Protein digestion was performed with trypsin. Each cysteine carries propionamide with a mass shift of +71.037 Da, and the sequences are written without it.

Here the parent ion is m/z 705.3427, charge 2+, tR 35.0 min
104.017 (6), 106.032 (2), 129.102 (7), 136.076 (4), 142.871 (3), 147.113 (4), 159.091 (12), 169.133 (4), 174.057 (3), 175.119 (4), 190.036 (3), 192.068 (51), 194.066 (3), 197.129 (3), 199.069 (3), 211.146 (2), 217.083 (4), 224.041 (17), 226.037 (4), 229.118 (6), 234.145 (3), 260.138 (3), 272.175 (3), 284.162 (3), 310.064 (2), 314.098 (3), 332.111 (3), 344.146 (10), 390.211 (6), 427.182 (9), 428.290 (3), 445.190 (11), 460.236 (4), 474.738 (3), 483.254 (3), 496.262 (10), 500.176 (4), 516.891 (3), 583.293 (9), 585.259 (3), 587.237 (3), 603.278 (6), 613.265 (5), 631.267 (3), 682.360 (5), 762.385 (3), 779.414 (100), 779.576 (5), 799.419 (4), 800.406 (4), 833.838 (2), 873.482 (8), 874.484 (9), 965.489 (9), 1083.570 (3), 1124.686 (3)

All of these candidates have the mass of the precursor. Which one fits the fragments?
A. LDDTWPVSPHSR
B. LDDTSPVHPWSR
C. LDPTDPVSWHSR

Option: A; peptide: LDDTWPVSPHSR. b and y ions matched: 12 for A, 6 for B and 2 for C.

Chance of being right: 0.99
Labelled peaks:
* 175.119 = y1+
* 496.262 = y4+
* 583.293 = y5+
* 682.360 = y6+
* 779.414 = y7+
* 390.211 = y7++
* 965.489 = y8+
* 483.254 = y8++
* 229.118 = b2+
* 344.146 = b3+
* 445.190 = b4+
* 631.267 = b5+
* 762.385 = y7-NH3+
* 474.738 = y8-NH3++
* 427.182 = b4-H2O+
* 613.265 = b5-H2O+
* 603.278 = a5+
* 169.133 = PV-CO internal
* 197.129 = PV internal
* 199.069 = DT-H2O internal
* 217.083 = DT internal
* 284.162 = PVS internal
* 314.098 = DDT-H2O internal
* 332.111 = DDT internal
* 159.091 = W immonium